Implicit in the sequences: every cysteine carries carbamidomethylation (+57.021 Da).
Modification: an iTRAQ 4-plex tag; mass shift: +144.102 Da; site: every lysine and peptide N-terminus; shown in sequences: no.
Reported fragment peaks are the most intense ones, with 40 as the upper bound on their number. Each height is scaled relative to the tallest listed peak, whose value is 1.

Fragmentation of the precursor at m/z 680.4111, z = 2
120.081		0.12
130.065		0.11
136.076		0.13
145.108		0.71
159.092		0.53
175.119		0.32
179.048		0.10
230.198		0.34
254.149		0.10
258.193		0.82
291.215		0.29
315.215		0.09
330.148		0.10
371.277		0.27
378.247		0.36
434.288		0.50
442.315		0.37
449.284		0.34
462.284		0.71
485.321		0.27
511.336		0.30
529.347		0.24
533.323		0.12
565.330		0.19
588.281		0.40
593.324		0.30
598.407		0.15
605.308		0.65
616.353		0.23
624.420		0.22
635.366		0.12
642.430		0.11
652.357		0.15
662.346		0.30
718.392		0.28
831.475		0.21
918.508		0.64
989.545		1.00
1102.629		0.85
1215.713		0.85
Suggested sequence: LIASLIPMTTR, 0.99
Molecular formula: C58[13C]3H110N15[15N]O16S | Theoretical neutral mass: 1358.8077 Da | Backbone bonds with an ion: 7 of 10 | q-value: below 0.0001 | Residues the ladder does not order: P7-T10
Assigned peaks:
145.108	whole tag
175.119	y1
230.198	a1
258.193	b1
330.148	PMT internal
371.277	b2
442.315	b3
511.336	b4-H2O
529.347	b4
588.281	y5-NH3
605.308	y5
624.420	b5-H2O
642.430	b5
718.392	y6
831.475	y7
918.508	y8
989.545	y9
1102.629	y10

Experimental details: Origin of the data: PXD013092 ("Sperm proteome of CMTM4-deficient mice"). Taxonomy: Mus musculus. The protease used was trypsin. Tandem mass spectra were obtained on Q Exactive.